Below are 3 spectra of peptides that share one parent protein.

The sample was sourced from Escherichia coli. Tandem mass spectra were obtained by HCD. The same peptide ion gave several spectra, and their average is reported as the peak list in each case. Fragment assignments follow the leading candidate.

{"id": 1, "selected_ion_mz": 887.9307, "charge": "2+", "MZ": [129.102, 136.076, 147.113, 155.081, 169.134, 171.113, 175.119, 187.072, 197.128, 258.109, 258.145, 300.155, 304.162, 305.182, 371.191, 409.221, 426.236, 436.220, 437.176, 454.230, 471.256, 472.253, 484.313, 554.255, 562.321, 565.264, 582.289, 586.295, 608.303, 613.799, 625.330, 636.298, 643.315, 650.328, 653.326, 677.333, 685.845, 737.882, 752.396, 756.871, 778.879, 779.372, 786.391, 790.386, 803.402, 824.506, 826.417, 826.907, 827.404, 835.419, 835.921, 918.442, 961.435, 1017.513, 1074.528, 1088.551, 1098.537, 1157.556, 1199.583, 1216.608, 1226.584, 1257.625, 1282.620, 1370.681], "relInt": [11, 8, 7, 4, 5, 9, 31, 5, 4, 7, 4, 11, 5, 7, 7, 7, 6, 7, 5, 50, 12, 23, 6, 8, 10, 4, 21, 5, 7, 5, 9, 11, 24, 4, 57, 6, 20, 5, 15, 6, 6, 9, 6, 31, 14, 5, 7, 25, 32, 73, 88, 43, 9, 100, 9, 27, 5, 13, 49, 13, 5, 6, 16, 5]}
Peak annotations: {"y1 +R": 175.119, "y2 +E": 304.162, "y4 +PA": 472.253, "y5 +N": 586.295, "y6 +G": 643.315, "y7 +F": 790.386, "y8 +Q": 918.442, "y9 +V": 1017.513, "y10 +A": 1088.551, "y11 +Q": 1216.608, "b2 +LG": 171.113, "b3 +E": 300.155, "b4 +A": 371.191, "y11-17": 1199.583, "int GE": 187.072, "int GEA": 258.109}
Match: LGEAM[+57.0215]QAVQFGNPAER
Posterior probability: 99%
Also possible: none found

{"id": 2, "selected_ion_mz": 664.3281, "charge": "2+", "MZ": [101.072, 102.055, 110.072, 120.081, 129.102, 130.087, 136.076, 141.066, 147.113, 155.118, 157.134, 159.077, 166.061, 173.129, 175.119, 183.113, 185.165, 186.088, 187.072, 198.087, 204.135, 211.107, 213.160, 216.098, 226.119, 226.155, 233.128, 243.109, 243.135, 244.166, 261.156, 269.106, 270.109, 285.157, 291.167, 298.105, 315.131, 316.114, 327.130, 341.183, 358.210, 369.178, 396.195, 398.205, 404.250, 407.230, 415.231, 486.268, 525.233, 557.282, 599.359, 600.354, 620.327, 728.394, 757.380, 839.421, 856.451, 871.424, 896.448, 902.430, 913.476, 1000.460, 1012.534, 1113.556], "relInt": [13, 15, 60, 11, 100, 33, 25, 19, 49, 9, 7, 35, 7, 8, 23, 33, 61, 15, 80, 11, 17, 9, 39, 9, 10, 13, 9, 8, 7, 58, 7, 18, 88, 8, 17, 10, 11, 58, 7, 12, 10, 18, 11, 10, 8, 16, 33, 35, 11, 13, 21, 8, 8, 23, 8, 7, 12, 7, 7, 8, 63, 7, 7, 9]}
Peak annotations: {"y1 +K": 147.113, "y2 +P": 244.166, "y3 +N": 358.210, "y4 +G": 415.231, "y5 +A": 486.268, "y7 +EL": 728.394, "y8 +Q": 856.451, "y9 +G": 913.476, "b2 +GE": 187.072, "b3 +T[+27.9949]": 316.114, "y1-18": 129.102, "y1-17": 130.087, "y2-18": 226.155, "y3-17": 341.183, "y4-17": 398.205, "y8-17": 839.421, "y9-17": 896.448, "b3-18": 298.105, "a2": 159.077, "int GQ": 186.088, "int AGN": 243.109, "int EL": 243.135, "int VGQ": 285.157, "int GQE": 315.131, "immonium Q": 101.072, "immonium E": 102.055}
Match: GET[+27.9949]VGQELAGNPK
Posterior probability: 90%
Also possible: [+27.9949]-GETVGQELAGNPK 10%
Positional isomers that this scan does not fully resolve.

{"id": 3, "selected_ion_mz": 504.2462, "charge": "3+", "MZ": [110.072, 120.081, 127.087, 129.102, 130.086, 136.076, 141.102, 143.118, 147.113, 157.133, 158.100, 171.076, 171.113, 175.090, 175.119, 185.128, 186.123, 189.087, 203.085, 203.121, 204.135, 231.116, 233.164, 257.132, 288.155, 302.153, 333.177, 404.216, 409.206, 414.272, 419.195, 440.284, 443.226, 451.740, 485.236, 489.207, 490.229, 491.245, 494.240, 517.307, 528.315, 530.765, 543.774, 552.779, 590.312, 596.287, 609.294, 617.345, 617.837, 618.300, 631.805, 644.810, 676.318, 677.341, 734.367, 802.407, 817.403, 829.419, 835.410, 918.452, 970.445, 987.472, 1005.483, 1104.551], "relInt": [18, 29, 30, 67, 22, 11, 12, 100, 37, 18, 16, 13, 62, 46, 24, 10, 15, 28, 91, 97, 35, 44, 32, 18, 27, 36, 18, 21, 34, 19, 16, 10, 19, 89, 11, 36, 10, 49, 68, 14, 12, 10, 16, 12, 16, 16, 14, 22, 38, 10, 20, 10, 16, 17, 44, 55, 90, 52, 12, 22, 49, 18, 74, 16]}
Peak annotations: {"y1 +K": 147.113, "y3 +GE": 333.177, "y4 +A": 404.216, "y5 +S": 491.245, "y6 +V": 590.312, "y7 +S": 677.341, "y8 +G": 734.367, "y9 +T": 835.410, "b2 +VA": 171.113, "b3 +M": 302.153, "b6 +VSM[+57.0215]": 676.318, "y1-18": 129.102, "y1-17": 130.086, "y9-18": 817.403, "y9-18^2+": 409.206, "y12-18^2+": 596.287, "a2": 143.118}
Match: VAMVSM[+57.0215]TGSVSAGEK
Posterior probability: 95%
Also possible: none found

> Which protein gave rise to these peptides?
Lactaldehyde dehydrogenase (aldA, P25553).

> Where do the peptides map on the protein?
GETVGQELAGNPK (209-221), VAMVSMTGSVSAGEK (222-236), LGEAMQAVQFGNPAER (305-320).

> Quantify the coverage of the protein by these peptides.
44/479 residues (9%).